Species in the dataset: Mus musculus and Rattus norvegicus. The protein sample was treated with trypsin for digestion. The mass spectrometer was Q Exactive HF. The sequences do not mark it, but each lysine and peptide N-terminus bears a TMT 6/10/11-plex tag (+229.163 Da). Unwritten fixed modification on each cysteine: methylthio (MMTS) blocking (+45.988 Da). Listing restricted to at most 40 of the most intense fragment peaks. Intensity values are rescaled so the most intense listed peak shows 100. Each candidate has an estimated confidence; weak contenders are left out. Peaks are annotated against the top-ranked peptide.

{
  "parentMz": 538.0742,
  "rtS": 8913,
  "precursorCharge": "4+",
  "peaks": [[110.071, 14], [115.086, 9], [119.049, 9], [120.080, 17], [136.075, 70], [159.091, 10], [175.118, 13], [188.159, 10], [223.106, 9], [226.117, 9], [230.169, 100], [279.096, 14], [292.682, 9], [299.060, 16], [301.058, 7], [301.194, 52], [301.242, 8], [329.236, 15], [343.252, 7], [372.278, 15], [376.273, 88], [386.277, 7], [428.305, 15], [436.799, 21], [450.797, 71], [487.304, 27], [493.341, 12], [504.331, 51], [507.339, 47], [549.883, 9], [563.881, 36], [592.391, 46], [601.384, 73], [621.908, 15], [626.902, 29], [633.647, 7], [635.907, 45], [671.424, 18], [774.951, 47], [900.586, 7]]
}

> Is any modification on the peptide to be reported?
No reportable modification.

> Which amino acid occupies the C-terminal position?
Lysine (K)

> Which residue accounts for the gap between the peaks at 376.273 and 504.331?
Between the peaks lies a gap of 128.058, matching glutamine (Q), for which the residue mass is 128.059.

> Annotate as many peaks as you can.
y1 at 376.27 | y2 at 504.33 | y3 at 601.38 | y3(2+) at 301.19 | b3(2+) at 386.28 | b4 at 900.59 | b4(2+) at 450.80 | b5(2+) at 507.34 | b6(2+) at 563.88 | b7(2+) at 592.39 | b8(2+) at 635.91 | b10(2+) at 774.95 | y2-17 at 487.30 | y3-17(2+) at 292.68 | b8-18(2+) at 626.90 | internal PQ at 226.12 | internal YD at 279.10 | imm Y at 136.08 | whole tag at 230.17

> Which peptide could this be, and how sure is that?
AKIELLGSYDPQK [confident, 99%]

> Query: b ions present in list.
b3, b4, b5, b6, b7, b8 and b10.

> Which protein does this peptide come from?
Low molecular weight phosphotyrosine protein phosphatase (Acp1, Q9D358, Mus musculus), residues 112 to 124 (shared; other genes: 3).

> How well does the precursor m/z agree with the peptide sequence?
Taking 538.0763 as the calculated m/z, the error equals -4.0 ppm.